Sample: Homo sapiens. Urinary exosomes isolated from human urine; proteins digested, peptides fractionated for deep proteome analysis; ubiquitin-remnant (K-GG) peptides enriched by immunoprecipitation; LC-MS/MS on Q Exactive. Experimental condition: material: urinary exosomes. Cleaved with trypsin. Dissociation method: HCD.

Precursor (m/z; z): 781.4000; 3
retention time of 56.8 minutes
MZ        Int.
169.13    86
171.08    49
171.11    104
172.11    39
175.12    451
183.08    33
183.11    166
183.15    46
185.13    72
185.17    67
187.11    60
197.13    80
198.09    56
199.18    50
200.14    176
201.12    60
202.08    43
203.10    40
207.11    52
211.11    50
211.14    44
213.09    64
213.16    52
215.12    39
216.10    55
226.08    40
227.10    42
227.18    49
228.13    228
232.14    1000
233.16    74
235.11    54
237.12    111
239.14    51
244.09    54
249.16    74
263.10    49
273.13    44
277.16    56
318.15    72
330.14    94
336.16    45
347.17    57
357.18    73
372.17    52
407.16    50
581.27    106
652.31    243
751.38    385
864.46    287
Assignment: LNWATYLASTENIIVASFDGR selected as M+1
Assignment confidence: 80%
Also possible: LNWATYLASTEN[Deamidated]IIVASFDGR (5%)
Organism: Homo sapiens
Neutral mass: 2341.178 Da (M+1 peak)
Fragment annotation (top candidate):
171.11: int VA
175.12: y1
185.13: int LA
185.17: int IV-CO
199.18: int II-CO
200.14: a2
207.11: int SF-CO
211.11: b2-NH3
213.16: int IV
215.12: y2-NH3
216.10: int EN-CO
226.08: int EN-H2O
227.18: int II
228.13: b2
232.14: y2
235.11: int SF
244.09: int EN
249.16: int YL-CO
263.10: int FD
277.16: int YL
318.15: y6-NH3²⁺
330.14: y3-NH3
347.17: y3
357.18: int ENI
372.17: int NWA
407.16: int SFDG
581.27: y5
652.31: y6
751.38: y7
864.46: y8